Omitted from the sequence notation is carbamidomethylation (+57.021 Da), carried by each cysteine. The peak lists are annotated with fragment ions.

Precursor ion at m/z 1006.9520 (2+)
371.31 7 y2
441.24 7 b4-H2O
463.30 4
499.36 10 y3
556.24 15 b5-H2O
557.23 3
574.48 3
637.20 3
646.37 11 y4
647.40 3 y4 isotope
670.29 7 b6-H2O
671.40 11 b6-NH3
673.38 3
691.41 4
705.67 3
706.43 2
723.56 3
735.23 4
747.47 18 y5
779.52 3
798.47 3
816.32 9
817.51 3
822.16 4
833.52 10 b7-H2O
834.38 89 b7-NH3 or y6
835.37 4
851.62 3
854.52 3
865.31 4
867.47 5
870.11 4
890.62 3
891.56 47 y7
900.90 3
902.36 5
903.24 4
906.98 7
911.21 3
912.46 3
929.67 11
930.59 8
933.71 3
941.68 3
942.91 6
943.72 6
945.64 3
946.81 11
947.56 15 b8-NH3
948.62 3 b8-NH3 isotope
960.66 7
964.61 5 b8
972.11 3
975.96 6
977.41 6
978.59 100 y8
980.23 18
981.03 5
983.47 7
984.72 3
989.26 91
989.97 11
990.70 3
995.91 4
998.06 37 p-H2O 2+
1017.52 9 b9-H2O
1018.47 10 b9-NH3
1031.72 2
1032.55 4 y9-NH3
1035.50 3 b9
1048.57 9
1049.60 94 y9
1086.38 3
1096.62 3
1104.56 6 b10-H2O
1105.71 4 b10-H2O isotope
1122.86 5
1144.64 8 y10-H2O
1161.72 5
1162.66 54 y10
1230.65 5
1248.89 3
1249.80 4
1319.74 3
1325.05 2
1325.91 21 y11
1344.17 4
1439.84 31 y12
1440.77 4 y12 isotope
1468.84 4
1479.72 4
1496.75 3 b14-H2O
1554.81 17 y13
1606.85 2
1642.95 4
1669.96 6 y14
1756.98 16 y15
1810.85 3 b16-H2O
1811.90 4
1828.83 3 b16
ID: QQSDDNYLASGSTFQWR[Label:13C(6)15N(4)] [firm, 99%]
Modifications: a heavy SILAC label on R17; Protein's organism: Staphylococcus aureus; Precursor neutral mass: 2011.889 Da; Residues the ladder does not order: G11-S12

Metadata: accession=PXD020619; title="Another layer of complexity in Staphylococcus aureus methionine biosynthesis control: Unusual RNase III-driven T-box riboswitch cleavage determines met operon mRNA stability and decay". The sample derives from Staphylococcus aureus subsp. aureus str. Newman. Enzymatic digestion was performed using trypsin. Fragmentation technique: CID. MS2 resolution: low (0.5 m/z tolerance).